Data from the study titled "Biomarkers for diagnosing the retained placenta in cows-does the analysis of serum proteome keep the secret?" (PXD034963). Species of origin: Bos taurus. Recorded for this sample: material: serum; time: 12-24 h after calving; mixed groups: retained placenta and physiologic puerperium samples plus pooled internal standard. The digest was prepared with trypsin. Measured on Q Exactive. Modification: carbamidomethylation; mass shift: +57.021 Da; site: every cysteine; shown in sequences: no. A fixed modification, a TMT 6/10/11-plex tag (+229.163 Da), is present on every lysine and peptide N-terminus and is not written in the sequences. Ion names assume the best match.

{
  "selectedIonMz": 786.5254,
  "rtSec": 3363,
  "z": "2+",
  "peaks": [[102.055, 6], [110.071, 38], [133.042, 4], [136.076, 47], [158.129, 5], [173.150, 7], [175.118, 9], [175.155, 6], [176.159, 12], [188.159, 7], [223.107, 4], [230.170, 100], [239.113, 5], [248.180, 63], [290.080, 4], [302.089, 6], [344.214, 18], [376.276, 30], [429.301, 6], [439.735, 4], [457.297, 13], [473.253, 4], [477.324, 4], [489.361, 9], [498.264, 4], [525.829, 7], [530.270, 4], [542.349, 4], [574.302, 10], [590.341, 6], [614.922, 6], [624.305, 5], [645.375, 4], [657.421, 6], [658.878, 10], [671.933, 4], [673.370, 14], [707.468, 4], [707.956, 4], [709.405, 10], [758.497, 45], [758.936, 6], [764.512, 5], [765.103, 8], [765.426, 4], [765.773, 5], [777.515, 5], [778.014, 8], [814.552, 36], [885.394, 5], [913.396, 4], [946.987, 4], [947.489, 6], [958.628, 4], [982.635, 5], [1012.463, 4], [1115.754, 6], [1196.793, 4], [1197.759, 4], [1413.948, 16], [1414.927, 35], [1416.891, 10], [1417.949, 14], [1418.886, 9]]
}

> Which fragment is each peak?
230.170 intact tag, 344.214 b1, 376.276 y1, 429.301 a2, 457.297 b2, 489.361 y2, 542.349 b6++, 614.922 y7++, 758.497 y5, 777.515 prec-H2O++, 778.014 prec-NH3++, 814.552 b3, 982.635 b5, 1115.754 y6

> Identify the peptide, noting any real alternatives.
{"NLKPATIK": "very high, 99%"}

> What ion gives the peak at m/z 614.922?
At m/z 614.922 the ion is y7++, which denotes the last 7 residues (LKPATIK), charge 2+.

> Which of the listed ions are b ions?
b1, b2, b3, b5 and b6.